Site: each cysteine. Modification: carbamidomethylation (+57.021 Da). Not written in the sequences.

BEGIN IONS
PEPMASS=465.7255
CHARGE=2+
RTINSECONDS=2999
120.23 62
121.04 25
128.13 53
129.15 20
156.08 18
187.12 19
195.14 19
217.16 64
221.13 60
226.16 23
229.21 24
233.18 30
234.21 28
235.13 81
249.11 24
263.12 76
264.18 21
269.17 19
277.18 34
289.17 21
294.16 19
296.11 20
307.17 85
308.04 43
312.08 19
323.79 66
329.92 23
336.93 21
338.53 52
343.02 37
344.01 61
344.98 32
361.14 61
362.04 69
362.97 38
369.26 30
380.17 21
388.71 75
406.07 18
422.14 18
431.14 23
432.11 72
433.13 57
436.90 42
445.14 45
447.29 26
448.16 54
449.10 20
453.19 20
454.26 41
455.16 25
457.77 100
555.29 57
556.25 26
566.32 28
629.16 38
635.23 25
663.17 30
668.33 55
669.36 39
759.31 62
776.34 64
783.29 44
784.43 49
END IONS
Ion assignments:
ion	m/z
y(2)+ +CK	307.17
y(3)+ +F	454.26
y(4)+ +T	555.29
y(5)+ +L	668.33
y(6)+ +D	783.29
b(2)+ +FD	263.12
b(6)+	784.43
y(2)-H2O+	289.17
a(2)+	235.13
y(4)+ M+1	556.25
Best hit: FDLTFCK (secure)
Monoisotopic mass: 929.4317 Da
Explained intensity: 21%
Cleavages seen: 6 of 6
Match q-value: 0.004
Termini: one end was not made by the enzyme

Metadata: Species of origin: Sus scrofa domesticus. The study asks which proteins in seminal plasma extracellular vesicles relate to sperm motility in boars. Eight Duroc boars were split into high and low sperm motility groups (four each), and vesicle proteomes were compared by label-free LC-MS/MS alongside whole-transcriptome sequencing. Sample details: strain: Duroc; material: seminal plasma extracellular vesicles; method: nano-LC C18, Orbitrap Fusion Lumos, positive mode, data-dependent acquisition. The digestion used trypsin. The peptide ions were fragmented by HCD. Fragments were measured at unit resolution, so match them within 0.5 m/z.